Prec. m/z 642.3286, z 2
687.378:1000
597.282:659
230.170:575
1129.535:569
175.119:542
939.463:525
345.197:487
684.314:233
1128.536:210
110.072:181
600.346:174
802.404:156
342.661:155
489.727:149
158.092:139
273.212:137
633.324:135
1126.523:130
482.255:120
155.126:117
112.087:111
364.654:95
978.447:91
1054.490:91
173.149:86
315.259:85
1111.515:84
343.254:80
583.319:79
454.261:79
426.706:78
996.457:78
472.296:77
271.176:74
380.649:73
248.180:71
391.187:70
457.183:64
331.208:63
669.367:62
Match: [TMT6plex]-DHDSPAGSIR
Confidence in the match: 99%
Calculated monoisotopic mass: 1282.6469 Da; Mass error: -3.3 ppm; From protein: ATPase inhibitor, mitochondrial (ATP5IF1, F6ZXT0); Protein's organism: Equus caballus
Assigned peaks: {"110.072": "immonium H", "112.087": "immonium R-NH3", "158.092": "y1-NH3", "175.119": "y1", "230.170": "tag ion", "271.176": "y2-NH3", "345.197": "b1", "391.187": "b5^2+", "426.706": "b6^2+", "454.261": "a2", "482.255": "b2", "489.727": "b8-H2O^2+", "583.319": "y6-NH3", "597.282": "b3", "600.346": "y6", "633.324": "precursor-H2O^2+", "669.367": "y7-H2O", "684.314": "b4", "687.378": "y7", "802.404": "y8", "939.463": "y9", "978.447": "b8-H2O", "996.457": "b8"}

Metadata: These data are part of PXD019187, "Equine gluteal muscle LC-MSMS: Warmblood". Species: Equus caballus. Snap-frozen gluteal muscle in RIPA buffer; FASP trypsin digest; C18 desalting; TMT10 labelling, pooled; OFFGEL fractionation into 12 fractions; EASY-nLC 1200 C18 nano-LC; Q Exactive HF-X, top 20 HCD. Recorded for this sample: strain: Warmblood; material: gluteus medius muscle; mixed groups: myofibrillar myopathy and control horses in one TMT10 set; extract: RIPA buffer protein extract, tryptic peptides. Cleaved with trypsin.